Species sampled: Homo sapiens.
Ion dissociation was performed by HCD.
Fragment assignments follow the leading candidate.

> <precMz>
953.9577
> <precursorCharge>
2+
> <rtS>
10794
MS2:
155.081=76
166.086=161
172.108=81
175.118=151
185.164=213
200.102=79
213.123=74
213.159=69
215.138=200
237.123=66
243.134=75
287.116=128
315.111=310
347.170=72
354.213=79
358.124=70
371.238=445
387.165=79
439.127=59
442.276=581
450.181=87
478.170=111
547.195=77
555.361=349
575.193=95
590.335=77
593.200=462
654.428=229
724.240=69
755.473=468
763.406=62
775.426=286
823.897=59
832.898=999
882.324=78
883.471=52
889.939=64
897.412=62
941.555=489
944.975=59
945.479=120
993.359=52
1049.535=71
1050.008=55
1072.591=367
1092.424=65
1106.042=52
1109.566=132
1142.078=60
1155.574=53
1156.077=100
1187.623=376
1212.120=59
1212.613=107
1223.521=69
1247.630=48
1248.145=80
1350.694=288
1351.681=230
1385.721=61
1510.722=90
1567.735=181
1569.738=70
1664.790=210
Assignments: [(832.898, "y14^2"), (442.276, "y4"), (941.555, "y8"), (755.473, "y7"), (593.200, "internal-PGC(cam)YD"), (371.238, "y3"), (1187.623, "y10"), (1072.591, "y9"), (555.361, "y5"), (315.111, "internal-PGC(cam)"), (1350.694, "y11"), (654.428, "y6"), (185.164, "internal-VI-CO"), (1664.790, "y14"), (215.138, "a2"), (1567.735, "y13"), (175.118, "y1"), (1510.722, "y12"), (354.213, "y3-NH3"), (155.081, "internal-PG"), (243.134, "b2"), (213.159, "internal-VI"), (724.240, "internal-PGC(cam)YDM"), (439.127, "internal-C(cam)YD"), (823.897, "y14-H2O^2")]
Proposed sequence: ELPGC(cam)YDMWTVIAPVR [strong]
Formula: C86H131N21O24S2
Share of listed intensity explained: 67%
Species: Homo sapiens
Precursor neutral mass: 1905.901 Da
Order not fixed by the main ion series: E1-L2, P14-V15